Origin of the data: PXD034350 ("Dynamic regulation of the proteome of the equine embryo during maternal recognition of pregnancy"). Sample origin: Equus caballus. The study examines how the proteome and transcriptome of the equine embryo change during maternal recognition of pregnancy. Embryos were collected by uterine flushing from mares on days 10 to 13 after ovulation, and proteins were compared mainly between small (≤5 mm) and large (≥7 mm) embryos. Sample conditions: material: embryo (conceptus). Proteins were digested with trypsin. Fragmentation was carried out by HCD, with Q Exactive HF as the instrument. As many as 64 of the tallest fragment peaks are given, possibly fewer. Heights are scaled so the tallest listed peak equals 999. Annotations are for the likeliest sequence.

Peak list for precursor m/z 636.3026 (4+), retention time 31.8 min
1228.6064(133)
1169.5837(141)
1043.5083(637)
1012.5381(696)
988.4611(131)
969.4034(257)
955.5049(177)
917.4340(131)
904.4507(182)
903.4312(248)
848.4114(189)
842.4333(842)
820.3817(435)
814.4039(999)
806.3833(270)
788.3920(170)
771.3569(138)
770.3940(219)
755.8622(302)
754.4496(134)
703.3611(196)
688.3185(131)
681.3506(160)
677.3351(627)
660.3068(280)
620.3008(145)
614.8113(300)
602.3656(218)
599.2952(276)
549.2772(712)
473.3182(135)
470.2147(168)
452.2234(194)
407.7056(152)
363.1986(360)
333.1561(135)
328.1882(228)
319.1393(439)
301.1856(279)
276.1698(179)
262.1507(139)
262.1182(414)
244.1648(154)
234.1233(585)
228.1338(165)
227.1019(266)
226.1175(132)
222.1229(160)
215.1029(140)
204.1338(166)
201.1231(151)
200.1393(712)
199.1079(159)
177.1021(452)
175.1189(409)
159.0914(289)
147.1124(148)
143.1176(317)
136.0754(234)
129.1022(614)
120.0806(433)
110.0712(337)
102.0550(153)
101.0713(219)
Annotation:
101.07	imm(Q)
102.06	imm(E)
110.07	imm(H)
120.08	imm(F)
159.09	imm(W)
175.12	y1
177.10	a1
262.15	y2
333.16	b2
363.20	y3
452.22	y7++
470.21	b3
549.28	y4
660.31	y5-NH3
677.34	y5
688.32	b5
755.86	b13++
771.36	b6-H2O
806.38	y6
820.38	b14++
903.43	y7
917.43	b7
988.46	b8
Suggested sequence: [Carbamidomethyl]-FQHFATQAIHSGQEPEQWTSR (65%); else FQH[Carbamidomethyl]FATQAIHSGQEPEQWTSR (5%)
Measured neutral mass: 2541.181 Da